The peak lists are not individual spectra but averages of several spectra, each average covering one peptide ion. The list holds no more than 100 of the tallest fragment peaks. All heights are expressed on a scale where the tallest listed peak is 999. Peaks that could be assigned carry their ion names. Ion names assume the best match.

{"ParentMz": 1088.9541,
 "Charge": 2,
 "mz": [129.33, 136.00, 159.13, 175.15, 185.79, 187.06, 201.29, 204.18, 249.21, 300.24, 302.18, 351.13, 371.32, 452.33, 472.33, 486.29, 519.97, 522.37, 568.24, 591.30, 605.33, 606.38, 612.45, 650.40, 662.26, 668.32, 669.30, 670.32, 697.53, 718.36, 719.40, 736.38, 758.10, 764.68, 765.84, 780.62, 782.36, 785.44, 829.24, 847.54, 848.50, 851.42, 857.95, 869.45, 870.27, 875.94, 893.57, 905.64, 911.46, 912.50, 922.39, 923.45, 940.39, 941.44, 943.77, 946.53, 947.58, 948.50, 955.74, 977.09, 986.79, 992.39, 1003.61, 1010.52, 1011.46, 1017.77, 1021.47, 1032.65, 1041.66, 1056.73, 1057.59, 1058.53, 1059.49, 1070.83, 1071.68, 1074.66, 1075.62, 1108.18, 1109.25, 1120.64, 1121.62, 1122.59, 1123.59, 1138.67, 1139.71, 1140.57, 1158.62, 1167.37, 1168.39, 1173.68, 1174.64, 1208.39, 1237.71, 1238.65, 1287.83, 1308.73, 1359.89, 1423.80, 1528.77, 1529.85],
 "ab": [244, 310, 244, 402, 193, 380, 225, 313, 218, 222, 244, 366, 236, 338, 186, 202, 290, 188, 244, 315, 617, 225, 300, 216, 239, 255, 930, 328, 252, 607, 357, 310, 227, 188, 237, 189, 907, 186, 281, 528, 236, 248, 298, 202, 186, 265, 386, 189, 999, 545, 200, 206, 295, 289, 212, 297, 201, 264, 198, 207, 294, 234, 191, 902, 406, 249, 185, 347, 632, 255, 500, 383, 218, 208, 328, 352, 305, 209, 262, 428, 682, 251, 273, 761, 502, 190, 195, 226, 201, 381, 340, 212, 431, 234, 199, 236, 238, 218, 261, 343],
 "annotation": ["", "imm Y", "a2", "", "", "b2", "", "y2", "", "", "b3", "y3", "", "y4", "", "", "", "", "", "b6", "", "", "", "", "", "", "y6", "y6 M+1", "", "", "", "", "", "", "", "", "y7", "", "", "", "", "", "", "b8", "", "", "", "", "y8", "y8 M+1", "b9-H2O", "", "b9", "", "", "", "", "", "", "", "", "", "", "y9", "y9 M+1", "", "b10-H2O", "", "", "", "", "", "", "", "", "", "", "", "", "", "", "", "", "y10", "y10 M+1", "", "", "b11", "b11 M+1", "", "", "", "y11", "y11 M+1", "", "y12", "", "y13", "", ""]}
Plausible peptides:
1) DADSDSYDAVQVELGC(cam)TM(ox)GK - 0.99
PTMs: carbamidomethylation on C16 and oxidation on M18; Formula: C87H137N23O38S2; Residues the ladder does not order: D1-A2, S4-S6, G15-C16, G19-K20

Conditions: Biological source: Zea mays. The experiment used HCD for fragmentation. Fragments were measured at unit resolution, so match them within 0.5 m/z.